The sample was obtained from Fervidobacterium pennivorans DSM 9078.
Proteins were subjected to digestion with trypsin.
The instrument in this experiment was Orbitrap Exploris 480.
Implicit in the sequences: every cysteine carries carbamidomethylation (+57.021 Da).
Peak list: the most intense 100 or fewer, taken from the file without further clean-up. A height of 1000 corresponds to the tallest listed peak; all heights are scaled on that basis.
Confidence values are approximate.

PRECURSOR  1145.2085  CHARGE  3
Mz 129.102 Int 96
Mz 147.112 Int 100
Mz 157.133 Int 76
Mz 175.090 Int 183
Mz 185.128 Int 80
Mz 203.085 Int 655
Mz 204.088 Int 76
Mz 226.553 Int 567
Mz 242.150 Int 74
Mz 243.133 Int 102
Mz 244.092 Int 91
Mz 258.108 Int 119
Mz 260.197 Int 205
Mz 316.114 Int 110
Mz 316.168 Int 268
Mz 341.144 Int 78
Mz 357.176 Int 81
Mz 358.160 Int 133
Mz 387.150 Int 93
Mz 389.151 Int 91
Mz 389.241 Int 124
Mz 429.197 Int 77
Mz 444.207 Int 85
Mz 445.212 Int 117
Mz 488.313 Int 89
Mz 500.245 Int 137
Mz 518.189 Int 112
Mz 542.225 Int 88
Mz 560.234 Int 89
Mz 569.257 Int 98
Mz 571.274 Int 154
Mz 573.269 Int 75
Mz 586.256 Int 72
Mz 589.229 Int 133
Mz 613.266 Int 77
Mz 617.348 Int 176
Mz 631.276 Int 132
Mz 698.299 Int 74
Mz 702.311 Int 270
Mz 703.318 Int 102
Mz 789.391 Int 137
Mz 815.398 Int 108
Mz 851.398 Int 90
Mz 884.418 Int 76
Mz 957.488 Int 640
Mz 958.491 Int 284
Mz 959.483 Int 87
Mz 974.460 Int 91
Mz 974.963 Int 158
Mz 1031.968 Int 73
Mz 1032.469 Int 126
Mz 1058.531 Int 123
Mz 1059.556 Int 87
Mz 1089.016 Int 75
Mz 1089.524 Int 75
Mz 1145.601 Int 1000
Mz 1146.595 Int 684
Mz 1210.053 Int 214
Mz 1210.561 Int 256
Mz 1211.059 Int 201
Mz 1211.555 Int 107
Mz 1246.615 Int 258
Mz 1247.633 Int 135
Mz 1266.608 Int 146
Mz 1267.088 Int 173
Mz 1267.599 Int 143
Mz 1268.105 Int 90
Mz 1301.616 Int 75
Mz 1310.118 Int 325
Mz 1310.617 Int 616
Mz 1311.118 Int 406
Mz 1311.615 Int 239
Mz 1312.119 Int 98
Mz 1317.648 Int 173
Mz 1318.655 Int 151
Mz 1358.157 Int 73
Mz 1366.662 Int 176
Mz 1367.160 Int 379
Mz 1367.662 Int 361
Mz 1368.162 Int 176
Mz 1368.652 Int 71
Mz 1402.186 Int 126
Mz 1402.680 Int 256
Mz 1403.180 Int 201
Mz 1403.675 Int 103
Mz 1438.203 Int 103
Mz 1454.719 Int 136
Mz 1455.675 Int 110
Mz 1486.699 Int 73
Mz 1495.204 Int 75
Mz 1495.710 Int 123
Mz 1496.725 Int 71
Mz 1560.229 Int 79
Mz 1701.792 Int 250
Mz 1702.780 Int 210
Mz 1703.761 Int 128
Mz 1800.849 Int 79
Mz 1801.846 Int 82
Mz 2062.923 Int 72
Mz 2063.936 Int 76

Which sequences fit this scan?
MAIEDAALSINEIDFVSCHATSTPAGDEVELK - 99%

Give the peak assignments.
129.102 y1-H2O; 147.112 y1; 157.133 int AI-CO; 175.090 a2; 185.128 int AI; 203.085 b2; 204.088 b2 iso1; 243.133 int IE; 244.092 int NE; 258.108 int DAA; 260.197 y2; 316.114 int EDA; 316.168 b3; 341.144 int PAGD; 357.176 int INE; 358.160 int IED; 387.150 int EDAA; 389.241 y3; 429.197 int AIED; 444.207 int SINE; 445.212 b4; 488.313 y4; 542.225 b5-H2O; 560.234 b5; 569.257 int PAGDEV; 613.266 b6-H2O; 617.348 y5; 631.276 b6; 702.311 b7; 703.318 b7 iso1; 789.391 y7; 815.398 b8; 851.398 y16++; 884.418 b9-H2O; 957.488 y9; 958.491 y9 iso1; 974.460 y18++; 974.963 y18++ iso1; 1031.968 y19++; 1032.469 y19++ iso1; 1058.531 y10; 1210.053 y22++; 1210.561 y22++ iso1; 1211.059 y22++ iso2; 1211.555 y22++ iso3; 1246.615 y12; 1266.608 y23++; 1301.616 y24-NH3++; 1310.118 y24++; 1310.617 y24++ iso1; 1311.118 y24++ iso2; 1311.615 y24++ iso3; 1317.648 y13; 1318.655 y13 iso1; 1358.157 y25-NH3++; 1366.662 y25++; 1367.160 y25++ iso1; 1367.662 y25++ iso2; 1368.162 y25++ iso3; 1402.186 y26++; 1402.680 y26++ iso1; 1403.180 y26++ iso2; 1403.675 y26++ iso3; 1454.719 y14; 1486.699 b14; 1495.204 y28++; 1495.710 y28++ iso1; 1701.792 y16; 1800.849 y17; 1801.846 y17 iso1; 2062.923 y19; 2063.936 y19 iso1

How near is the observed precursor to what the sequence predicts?
theoretical_mz=1145.2094; error=-0.8 ppm.

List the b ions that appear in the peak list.
b2, b3, b4, b5, b6, b7, b8 and b14.

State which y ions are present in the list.
y1, y2, y3, y4, y5, y7, y9, y10, y12, y13, y14, y16, y17, y18, y19, y22, y23, y24, y25, y26 and y28.

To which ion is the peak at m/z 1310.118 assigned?
m/z 1310.118 is assigned as y24++, that is, the last 24 residues (SINEIDFVSCHATSTPAGDEVELK), charge 2+.